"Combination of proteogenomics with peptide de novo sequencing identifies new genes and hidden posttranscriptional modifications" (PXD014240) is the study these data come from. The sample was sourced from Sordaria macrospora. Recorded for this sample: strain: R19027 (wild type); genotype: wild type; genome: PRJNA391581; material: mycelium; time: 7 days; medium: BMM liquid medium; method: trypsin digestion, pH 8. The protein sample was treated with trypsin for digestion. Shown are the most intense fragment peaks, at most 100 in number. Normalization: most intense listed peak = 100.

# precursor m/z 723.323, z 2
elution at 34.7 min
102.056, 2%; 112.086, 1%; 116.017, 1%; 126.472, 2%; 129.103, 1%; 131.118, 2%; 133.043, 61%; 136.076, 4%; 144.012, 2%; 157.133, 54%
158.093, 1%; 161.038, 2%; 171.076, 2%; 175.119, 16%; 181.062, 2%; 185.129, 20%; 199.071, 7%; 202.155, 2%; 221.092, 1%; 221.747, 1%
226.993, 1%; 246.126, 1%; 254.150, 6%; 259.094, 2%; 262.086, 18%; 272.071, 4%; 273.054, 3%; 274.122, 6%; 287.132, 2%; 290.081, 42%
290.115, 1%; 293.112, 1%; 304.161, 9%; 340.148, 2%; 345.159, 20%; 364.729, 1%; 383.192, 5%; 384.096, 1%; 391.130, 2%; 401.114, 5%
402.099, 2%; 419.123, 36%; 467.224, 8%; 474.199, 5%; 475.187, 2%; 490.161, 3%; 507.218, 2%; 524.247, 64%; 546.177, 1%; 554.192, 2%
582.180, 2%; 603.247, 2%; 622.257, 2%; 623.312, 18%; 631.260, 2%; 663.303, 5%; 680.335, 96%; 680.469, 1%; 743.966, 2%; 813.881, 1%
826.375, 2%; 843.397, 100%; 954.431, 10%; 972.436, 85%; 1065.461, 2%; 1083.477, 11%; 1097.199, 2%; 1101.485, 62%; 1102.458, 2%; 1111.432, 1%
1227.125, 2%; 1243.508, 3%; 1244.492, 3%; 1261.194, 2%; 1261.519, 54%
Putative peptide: ALC[+57.0215]EEYGVGYER
Match probability: 0.99
Formula: C62H92N16O22S | Intensity explained: 92% | Species: Sordaria macrospora | Neutral mass: 1444.631 Da | Order taken from the database: A1-L2
Interpreted peaks: 102.056 E immonium, 112.086 R-NH3 immonium, 133.043 C(cam) immonium, 136.076 Y immonium, 157.133 a2, 158.093 y1-NH3, 175.119 y1, 185.129 b2, 221.092 int(YG), 246.126 int(LC[+57.0215]-CO), 259.094 int(EE), 262.086 int(C[+57.0215]E-CO), 272.071 int(C[+57.0215]E-H2O), 274.122 int(LC[+57.0215]), 287.132 y2-NH3, 290.081 int(C[+57.0215]E), 293.112 int(EY), 304.161 y2, 345.159 b3, 401.114 int(C[+57.0215]EE-H2O), 419.123 int(C[+57.0215]EE), 467.224 y3, 474.199 b4, 507.218 y4-NH3, 524.247 y4, 603.247 b5, 622.257 y10-H2O²⁺, 623.312 y5, 631.260 y10²⁺, 663.303 y6-NH3, 680.335 y6, 826.375 y7-NH3, 843.397 y7, 954.431 y8-H2O, 972.436 y8, 1083.477 y9-H2O, 1101.485 y9, 1243.508 y10-H2O, 1244.492 y10-NH3, 1261.519 y10